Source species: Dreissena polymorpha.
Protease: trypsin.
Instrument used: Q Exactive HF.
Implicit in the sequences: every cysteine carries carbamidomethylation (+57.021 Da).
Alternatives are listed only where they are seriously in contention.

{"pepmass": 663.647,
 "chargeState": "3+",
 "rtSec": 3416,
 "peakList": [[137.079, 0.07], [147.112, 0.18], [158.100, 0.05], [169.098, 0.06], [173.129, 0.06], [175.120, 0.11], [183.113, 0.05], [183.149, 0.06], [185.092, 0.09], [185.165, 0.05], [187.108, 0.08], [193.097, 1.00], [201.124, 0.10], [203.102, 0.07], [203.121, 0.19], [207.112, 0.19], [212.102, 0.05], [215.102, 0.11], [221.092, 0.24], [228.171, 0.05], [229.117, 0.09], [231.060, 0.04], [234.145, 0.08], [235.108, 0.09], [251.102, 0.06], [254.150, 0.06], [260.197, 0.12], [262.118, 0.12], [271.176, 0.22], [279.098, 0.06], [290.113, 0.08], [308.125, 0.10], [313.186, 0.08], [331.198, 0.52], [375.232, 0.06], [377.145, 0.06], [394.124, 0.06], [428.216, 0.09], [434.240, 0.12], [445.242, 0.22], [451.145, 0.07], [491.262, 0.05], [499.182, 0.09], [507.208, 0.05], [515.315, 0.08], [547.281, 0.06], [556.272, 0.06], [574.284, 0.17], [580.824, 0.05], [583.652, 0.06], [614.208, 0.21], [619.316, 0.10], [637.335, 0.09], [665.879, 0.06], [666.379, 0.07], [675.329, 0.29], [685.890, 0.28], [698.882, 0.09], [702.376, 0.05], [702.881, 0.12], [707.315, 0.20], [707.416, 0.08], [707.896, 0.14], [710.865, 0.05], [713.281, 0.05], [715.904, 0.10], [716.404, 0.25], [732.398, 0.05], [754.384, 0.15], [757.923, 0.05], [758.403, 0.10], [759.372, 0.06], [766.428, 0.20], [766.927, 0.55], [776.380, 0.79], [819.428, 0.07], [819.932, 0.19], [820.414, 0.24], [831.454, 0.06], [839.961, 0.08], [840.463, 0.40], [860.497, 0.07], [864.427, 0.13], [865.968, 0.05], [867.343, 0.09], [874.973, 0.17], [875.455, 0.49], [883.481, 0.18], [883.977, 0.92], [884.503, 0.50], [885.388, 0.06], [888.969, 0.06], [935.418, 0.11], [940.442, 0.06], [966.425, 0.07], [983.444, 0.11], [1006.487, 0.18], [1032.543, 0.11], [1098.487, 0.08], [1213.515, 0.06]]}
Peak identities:
- y1 +K, 147.112
- y2 +S, 234.145
- y3 +P, 331.198
- y4 +N, 445.242
- y5 +E, 574.284
- y6 +T, 675.329
- y7 +T, 776.380
- y8 +V, 875.455
- y9 +M, 1006.487
- b2 +VK[+43.0058], 271.176
- b3 +Y, 434.240
- b4 +G, 491.262
- b8, 983.444
- y3-H2O, 313.186
- y4-NH3, 428.216
- y5-H2O, 556.272
- b2-NH3, 254.150
- b8-NH3, 966.425
- YDD internal, 394.124
- GYDD internal, 451.145
- YGYD internal, 499.182
Plausible peptides: {"VK[+43.0058]YGYDDVMVTTENPSK": "85%"}
Molecular formula: C86H133N21O31S
Calculated mass: 1987.9197 Da
Species: Dreissena polymorpha
Order not shown by the fragments: V1-K2, Y5-V8